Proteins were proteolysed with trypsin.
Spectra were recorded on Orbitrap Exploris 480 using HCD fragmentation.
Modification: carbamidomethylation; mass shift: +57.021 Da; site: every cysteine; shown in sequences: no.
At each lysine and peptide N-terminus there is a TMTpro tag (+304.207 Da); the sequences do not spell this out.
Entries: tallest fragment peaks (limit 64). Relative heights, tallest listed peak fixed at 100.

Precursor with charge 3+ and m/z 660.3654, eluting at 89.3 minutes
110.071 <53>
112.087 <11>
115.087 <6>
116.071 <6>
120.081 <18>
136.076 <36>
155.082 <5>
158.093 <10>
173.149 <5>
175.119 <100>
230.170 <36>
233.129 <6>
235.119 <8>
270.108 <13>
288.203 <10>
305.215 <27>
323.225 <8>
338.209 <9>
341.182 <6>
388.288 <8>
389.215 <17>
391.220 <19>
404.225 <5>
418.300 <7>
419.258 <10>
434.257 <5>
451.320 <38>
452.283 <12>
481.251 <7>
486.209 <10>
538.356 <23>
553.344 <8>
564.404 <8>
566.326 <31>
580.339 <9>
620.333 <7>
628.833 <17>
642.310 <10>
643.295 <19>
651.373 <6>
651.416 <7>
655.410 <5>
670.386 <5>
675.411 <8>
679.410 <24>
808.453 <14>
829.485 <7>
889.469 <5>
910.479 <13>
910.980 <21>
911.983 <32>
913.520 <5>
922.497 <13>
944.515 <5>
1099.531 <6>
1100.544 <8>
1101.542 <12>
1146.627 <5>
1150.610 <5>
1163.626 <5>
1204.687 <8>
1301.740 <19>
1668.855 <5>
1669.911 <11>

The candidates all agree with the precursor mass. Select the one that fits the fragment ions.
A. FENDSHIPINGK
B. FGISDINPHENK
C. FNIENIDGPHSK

The answer is FNIENIDGPHSK, option C.

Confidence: near certain
Ion assignments:
451.320 y1 +K
538.356 y2 +S
675.411 y3 +H
338.209 y3^2+
829.485 y5 +GP
944.515 y6 +D
452.283 b1 +F
566.326 b2 +N
679.410 b3 +I
808.453 b4 +E
922.497 b5 +N
1150.610 b7 +ID
651.416 a3
270.108 DGP internal
110.071 Imm-H
120.081 Imm-F
305.215 intact tag